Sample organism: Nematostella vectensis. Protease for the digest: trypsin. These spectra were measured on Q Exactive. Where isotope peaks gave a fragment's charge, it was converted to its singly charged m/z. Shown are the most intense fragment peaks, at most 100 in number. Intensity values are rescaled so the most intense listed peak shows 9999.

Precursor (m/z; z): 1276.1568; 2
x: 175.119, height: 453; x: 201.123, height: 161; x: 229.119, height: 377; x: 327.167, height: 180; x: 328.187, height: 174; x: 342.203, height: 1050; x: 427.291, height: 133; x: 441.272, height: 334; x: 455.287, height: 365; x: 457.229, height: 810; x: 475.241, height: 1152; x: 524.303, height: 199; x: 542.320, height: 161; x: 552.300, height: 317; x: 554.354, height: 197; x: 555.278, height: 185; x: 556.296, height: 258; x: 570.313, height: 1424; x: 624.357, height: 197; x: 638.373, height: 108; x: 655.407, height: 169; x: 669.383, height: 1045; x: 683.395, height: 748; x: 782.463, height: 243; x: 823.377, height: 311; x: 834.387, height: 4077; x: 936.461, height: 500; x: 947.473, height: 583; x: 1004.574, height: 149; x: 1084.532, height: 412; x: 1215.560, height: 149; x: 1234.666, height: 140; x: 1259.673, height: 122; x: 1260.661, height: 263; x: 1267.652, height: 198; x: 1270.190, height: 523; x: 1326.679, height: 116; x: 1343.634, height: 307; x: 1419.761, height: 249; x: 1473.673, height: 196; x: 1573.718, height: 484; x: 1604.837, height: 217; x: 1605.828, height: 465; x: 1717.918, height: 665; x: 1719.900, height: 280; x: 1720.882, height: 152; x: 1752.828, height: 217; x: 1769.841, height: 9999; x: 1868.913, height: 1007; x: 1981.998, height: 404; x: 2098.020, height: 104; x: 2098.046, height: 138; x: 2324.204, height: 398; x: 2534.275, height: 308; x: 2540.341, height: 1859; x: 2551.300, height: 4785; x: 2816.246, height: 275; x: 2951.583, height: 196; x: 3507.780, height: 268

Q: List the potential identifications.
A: IDLLDLVPVTEQMHIPFDYHR - 0.99

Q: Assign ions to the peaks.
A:
ion	m/z
y(1)	175.119
a(2)	201.123
b(2)	229.119
DLV internal	328.187
b(3)	342.203
a(4)	427.291
LDLV internal	441.272
b(4)	455.287
y(3)-18	457.229
y(3)	475.241
a(5)	542.320
b(5)-18	552.300
PVTEQ internal	555.278
b(5)	570.313
a(6)	655.407
b(6)	683.395
b(7)	782.463
y(6)	834.387
y(7)	947.473
y(8)	1084.532
p-17^2+	1267.652
y(10)	1343.634
y(12)	1573.718
b(14)	1604.837
b(15)	1717.918
y(14)-17	1752.828
y(14)	1769.841
y(15)	1868.913
y(16)	1981.998
p	2551.300

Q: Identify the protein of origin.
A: K Homology domain-containing protein (NEMVEDRAFT_v1g211503, A7SFJ6), residues 855 to 875.

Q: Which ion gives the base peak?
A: m/z 1769.841 = y(14); the last 14 residues (PVTEQMHIPFDYHR), charge 1+.